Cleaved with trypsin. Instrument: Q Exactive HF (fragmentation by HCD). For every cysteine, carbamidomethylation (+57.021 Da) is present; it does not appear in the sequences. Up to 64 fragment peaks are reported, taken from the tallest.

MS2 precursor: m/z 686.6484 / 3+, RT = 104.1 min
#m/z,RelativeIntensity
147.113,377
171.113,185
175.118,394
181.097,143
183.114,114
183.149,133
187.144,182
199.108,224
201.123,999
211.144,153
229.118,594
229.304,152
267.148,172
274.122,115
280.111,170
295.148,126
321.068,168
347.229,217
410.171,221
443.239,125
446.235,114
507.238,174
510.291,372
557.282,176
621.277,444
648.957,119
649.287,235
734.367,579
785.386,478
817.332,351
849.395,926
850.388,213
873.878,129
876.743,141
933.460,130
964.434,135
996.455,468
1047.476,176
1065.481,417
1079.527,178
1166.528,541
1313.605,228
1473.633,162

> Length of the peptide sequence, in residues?
Residue count: 17.

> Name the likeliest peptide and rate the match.
IPTLCCFTSEDSHYSIK (almost certain, 99%)

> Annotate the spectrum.
- y1, 147.113
- a2, 183.149
- b2, 211.144
- y3, 347.229
- y4, 510.291
- y16+++, 648.957
- y16+++ 13C, 649.287
- y13++, 817.332
- y7, 849.395
- y14++, 873.878
- y9-H2O, 1047.476
- y9, 1065.481
- y10, 1166.528
- y11, 1313.605
- y12, 1473.633